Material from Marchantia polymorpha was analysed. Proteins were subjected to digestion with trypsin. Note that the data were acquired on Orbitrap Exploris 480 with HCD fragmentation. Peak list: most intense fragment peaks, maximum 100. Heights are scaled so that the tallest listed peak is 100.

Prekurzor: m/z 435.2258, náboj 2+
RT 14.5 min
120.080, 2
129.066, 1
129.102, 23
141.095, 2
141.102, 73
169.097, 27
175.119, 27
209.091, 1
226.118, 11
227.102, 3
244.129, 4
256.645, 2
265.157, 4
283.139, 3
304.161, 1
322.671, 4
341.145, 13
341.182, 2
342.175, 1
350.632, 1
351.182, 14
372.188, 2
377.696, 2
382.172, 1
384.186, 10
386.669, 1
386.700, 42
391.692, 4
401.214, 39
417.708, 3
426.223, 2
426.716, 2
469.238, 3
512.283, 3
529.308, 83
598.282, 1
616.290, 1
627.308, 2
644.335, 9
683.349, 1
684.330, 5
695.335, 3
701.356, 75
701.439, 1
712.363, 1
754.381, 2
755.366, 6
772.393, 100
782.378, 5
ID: PAGDKPER (confidence 0.99)
Mods: none; Chemical formula: C36H60N12O13; Calculated mass: 868.4403 Da; Precursor mass error: -3.7 ppm; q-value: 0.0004; From protein: RRM domain-containing protein (Mp_3g24820, A0AAF6B4H0); Position in protein: 272-279; Protein's organism: Marchantia polymorpha; Cleavage: one end was not made by the enzyme; Order not shown by the fragments: none
Peak labels:
  129.066 int AG
  141.102 a2
  169.097 b2
  175.119 y1
  209.091 int PE-H2O
  226.118 b3
  227.102 int PE
  244.129 int DK
  256.645 y4-NH3^2
  265.157 y4^2
  304.161 y2
  322.671 y5^2
  341.145 b4
  341.182 int DKP
  342.175 y6-H2O^2
  351.182 y6^2
  372.188 int AGDK
  377.696 y7-H2O^2
  384.186 y3-NH3
  386.700 y7^2
  401.214 y3
  426.223 precursor-H2O^2
  426.716 precursor-NH3^2
  469.238 b5
  512.283 y4-NH3
  529.308 y4
  627.308 y5-NH3
  644.335 y5
  683.349 y6-H2O
  684.330 y6-NH3
  695.335 b7
  701.356 y6
  754.381 y7-H2O
  755.366 y7-NH3
  772.393 y7